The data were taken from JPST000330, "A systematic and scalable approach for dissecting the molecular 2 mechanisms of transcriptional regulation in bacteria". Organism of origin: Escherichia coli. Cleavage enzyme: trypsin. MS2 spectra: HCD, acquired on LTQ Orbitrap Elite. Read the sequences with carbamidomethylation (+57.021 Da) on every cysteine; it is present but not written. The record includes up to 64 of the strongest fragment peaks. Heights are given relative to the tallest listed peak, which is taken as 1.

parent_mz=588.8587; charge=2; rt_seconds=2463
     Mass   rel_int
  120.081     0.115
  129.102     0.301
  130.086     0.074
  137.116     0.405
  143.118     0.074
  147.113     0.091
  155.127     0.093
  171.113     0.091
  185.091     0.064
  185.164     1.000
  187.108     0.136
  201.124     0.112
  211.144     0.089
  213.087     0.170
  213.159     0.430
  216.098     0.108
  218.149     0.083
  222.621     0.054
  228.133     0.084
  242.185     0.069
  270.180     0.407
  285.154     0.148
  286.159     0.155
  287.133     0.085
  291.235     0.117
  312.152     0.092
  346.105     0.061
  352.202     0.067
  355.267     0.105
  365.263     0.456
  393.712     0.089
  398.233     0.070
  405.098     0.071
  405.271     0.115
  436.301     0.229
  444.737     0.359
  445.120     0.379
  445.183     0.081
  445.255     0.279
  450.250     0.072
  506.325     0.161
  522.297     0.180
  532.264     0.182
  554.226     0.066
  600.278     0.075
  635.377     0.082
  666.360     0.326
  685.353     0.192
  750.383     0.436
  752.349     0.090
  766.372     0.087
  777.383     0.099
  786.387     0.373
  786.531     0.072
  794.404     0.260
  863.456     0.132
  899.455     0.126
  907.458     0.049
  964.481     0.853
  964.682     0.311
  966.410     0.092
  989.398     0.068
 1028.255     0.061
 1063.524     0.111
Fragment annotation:
y1 155.127
y3 365.263
y4 436.301
b2 213.159
b3 270.180
y1-H2O 137.116
a2 185.164
a3 242.185
internal VGLQ 398.233
Candidates, best first:
1. IVGLQTEAPLK[Label:13C(6)15N(2)] (0.99)
Molecular formula: C47[13C]6H93N11[15N]2O16
Precursor mass error: +2.0 ppm
Backbone bonds with an ion: 5 of 10
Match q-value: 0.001
Source protein: Formate acetyltransferase 1 (pflB, P09373)
Precursor neutral mass: 1175.703 Da